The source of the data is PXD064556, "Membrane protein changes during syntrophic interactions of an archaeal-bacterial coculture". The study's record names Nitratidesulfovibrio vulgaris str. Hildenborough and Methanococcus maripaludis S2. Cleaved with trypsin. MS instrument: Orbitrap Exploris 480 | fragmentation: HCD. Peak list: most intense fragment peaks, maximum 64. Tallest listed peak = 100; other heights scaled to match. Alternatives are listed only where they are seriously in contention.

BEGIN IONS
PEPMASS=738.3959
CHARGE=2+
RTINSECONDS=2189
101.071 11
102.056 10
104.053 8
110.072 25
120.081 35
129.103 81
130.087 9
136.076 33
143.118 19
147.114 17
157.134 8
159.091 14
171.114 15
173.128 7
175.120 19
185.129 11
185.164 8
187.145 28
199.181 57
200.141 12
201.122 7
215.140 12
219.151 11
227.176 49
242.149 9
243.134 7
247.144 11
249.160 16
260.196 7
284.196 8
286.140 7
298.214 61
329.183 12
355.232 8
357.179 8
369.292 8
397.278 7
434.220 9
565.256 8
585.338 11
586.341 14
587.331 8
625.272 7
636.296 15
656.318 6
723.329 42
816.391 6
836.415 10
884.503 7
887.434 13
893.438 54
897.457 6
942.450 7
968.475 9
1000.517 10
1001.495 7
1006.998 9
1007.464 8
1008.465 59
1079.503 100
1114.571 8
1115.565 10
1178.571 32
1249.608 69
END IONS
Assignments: {"imm(Q)": 101.071, "imm(M)": 104.053, "internal AV-CO": 143.118, "internal IA-CO": 157.134, "internal AV": 171.114, "internal LS-CO": 173.128, "y1": 175.120, "internal IA": 185.129, "a2": 199.181, "internal LS": 201.122, "b2": 227.176, "internal AVA": 242.149, "internal IAV": 284.196, "internal VAD": 286.140, "b3": 298.214, "internal GLSA": 329.183, "internal AVAD": 357.179, "y3": 434.220, "y4": 565.256, "y5": 636.296, "y6": 723.329, "y7": 836.415, "y8": 893.438, "y9": 1008.465, "y10": 1079.503, "y11": 1178.571, "y12": 1249.608}
Interpretation: IIAVADGLSAMMQR - 99%
Mods: none
Chemical formula: C62H110N18O19S2
Calculated mass: 1474.7636 Da
Intensity explained: 59%
Organism: Nitratidesulfovibrio vulgaris
Precursor neutral mass: 1474.777 Da
Order not fixed by the main ion series: M12-Q13